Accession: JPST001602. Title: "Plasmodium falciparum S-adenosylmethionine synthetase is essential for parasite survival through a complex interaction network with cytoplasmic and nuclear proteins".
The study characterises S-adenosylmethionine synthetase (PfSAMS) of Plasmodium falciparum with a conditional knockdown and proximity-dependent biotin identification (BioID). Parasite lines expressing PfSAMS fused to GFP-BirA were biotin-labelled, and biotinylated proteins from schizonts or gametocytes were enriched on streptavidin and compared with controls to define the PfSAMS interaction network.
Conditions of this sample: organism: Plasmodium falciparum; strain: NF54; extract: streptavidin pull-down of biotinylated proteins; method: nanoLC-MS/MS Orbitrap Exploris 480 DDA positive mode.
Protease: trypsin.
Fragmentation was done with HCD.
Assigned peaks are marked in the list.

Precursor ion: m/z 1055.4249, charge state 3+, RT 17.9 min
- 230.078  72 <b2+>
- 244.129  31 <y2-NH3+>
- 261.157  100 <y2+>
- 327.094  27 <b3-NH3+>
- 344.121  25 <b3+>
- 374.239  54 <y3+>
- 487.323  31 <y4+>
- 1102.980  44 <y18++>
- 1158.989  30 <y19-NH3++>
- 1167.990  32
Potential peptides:
* NDNDNEEENDNEEDQEEDEKQDIINK - 0.60
Measured neutral mass: 3163.253 Da